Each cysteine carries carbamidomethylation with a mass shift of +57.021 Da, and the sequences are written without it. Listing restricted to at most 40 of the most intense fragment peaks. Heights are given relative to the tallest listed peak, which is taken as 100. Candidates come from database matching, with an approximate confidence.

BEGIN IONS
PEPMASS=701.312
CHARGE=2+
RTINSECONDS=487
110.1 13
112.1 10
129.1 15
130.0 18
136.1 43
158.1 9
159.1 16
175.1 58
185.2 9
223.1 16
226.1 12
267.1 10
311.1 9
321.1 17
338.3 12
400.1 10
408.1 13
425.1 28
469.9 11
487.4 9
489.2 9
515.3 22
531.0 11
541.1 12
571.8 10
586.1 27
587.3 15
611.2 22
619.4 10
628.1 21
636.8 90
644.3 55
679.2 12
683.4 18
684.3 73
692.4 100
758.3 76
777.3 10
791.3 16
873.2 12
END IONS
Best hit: ENREDFWSYR, almost certain
PTMs: none
Chemical formula: C62H84N18O20
Monoisotopic mass: 1400.6109 Da
Cleavages seen: 8 of 9
Precursor neutral mass: 1400.609 Da
Labelled peaks: 136.1 [immonium Y]; 158.1 [y1-NH3]; 159.1 [immonium W]; 175.1 [y1]; 226.1 [b2-H2O]; 321.1 [y2-NH3]; 338.3 [y2]; 400.1 [b3]; 408.1 [y3-NH3]; 425.1 [y3]; 611.2 [y4]; 636.8 [y9²⁺]; 644.3 [b5]; 692.4 [precursor-H2O²⁺]; 758.3 [y5]; 791.3 [b6]; 873.2 [y6]

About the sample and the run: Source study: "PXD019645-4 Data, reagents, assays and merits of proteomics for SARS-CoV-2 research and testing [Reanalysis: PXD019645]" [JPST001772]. Digestion was done with trypsin. Acquired on Orbitrap Fusion Lumos. Fragment tolerance: 0.5 m/z.